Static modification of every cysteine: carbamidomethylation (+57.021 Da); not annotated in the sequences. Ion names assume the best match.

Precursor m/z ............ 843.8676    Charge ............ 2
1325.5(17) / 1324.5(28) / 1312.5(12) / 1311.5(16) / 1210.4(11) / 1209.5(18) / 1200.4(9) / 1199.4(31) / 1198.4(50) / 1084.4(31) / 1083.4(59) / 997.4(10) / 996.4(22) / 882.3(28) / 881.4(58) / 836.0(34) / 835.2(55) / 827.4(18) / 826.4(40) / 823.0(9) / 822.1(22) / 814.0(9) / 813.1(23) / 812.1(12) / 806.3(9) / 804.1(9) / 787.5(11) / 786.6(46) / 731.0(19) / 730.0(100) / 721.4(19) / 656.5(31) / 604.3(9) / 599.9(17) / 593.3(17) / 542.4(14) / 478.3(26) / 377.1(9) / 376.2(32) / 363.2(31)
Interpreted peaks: 363.2 is y3 +TSR; 478.3 is y4 +D; 593.3 is y5 +D; 721.4 is y6 +K; 881.4 is y7 +C; 996.4 is y8 +D; 1083.4 is y9 +S; 542.4 is y9 2+; 1198.4 is y10 +D; 599.9 is y10 2+; 1311.5 is y11 +L; 656.5 is y11 2+; 730.0 is y12 2+ +F; 786.6 is y13 2+ +I; 376.2 is b3 +DIF; 604.3 is b5 +LD; 806.3 is b7 +SD; 1209.5 is b10 +CKD; 1324.5 is b11 +D; 835.2 is prec-H2O 2+; 377.1 is b3 isotope; 882.3 is y7 isotope; 997.4 is y8 isotope; 1084.4 is y9 isotope; 1199.4 is y10 isotope; 1210.4 is b10 isotope; 1312.5 is y11 isotope; 1325.5 is b11 isotope
Best candidate: DIFLDSDCKDDTSR
Assignment confidence: high
Runners-up: none
Modifications: only the fixed ones | Formula: C68H107N19O29S | Share of listed intensity explained: 79% | Bond coverage: 11 of 13 | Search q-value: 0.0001 | Measured neutral mass: 1685.721 Da

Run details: Setup: Orbitrap Fusion ETD, CID. Fragment m/z values are accurate only to about 0.5. These are synthetic peptides, not a digest.